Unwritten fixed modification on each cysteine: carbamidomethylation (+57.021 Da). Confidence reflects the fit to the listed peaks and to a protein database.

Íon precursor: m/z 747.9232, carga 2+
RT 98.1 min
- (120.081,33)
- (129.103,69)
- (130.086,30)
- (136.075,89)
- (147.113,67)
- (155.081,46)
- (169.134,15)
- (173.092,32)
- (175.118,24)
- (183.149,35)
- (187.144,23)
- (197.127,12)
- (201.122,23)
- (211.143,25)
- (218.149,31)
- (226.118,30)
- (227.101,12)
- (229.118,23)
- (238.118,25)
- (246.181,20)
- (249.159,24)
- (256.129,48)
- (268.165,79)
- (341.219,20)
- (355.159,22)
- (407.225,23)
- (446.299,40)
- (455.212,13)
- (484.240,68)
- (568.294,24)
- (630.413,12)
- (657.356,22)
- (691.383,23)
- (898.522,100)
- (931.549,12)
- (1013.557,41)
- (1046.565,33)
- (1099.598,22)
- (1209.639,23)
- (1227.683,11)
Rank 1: IPGTIDPELVELAK (confidence 0.99)
Modified residues: none
Molecular formula: C68H115N15O22
Precursor mass error: -1.5 ppm
Backbone bonds with an ion: 7 of 13
Measured neutral mass: 1493.832 Da
Explained peaks: 129.103 (y(1)-H2O+); 130.086 (y(1)-NH3+); 147.113 (y(1)+); 183.149 (a(2)+); 201.122 (y(2)-NH3+); 211.143 (b(2)+); 218.149 (y(2)+); 238.118 (int PGT-H2O); 256.129 (int PGT); 268.165 (b(3)+); 455.212 (int IDPE); 484.240 (int PGTID); 568.294 (int PELVE); 691.383 (y(13)++); 898.522 (y(8)+); 1013.557 (y(9)+); 1227.683 (y(11)+)
Looks chimeric with: ATLYDTAEAISLVK, 2+, precursor 747.91. Ions: 173.092 (b(2)+); 246.181 (y(2)+); 446.299 (y(4)+); 630.413 (y(6)+); 931.549 (y(9)+); 1046.565 (y(10)+); 1209.639 (y(11)+)

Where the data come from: Experimental condition: organism: human gut metagenome; material: feces. Digestion was done with trypsin. Spectrometer: Q Exactive HF.